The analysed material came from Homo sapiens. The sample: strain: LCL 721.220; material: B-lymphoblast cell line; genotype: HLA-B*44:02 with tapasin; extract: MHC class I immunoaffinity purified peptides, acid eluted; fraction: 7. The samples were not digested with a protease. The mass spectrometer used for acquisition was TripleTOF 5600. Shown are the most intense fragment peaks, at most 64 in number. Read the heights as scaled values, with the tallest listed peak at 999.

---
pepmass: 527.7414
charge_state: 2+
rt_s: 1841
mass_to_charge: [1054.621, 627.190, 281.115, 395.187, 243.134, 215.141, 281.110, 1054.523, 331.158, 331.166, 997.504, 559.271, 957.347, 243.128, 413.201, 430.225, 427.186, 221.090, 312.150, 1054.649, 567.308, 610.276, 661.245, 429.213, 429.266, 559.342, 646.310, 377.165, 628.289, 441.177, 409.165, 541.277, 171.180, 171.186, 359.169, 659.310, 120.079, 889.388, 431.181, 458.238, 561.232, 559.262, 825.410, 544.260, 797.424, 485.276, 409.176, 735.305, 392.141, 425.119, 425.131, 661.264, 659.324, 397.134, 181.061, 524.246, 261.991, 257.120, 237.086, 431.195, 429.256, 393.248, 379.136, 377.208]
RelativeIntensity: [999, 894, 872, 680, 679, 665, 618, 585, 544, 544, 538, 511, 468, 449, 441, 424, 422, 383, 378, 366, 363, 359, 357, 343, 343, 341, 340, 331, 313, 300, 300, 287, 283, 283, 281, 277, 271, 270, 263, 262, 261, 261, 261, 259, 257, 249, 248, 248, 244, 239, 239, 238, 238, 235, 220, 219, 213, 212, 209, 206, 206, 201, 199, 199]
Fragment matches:
- 281.115: y2 +DF
- 409.176: y3 +Q
- 243.134: b2 +LE
- 559.271: b5 +STQ
- 646.310: b6 +S
- 889.388: b8 +QD
- 392.141: y3-NH3
- 312.150: b3-H2O
- 413.201: b4-H2O
- 628.289: b6-H2O
- 215.141: a2
- 120.079: F immonium
Candidates, best first:
#1 LESTQSQDF: almost certain, 99%
Chemical formula: C44H67N11O19 | Matched intensity: 23% | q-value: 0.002 | From protein: DNA replication complex GINS protein PSF2 (GINS2, Q9Y248) | Precursor neutral mass: 1053.468 Da | Residues the ladder does not order: L1-E2, S3-Q5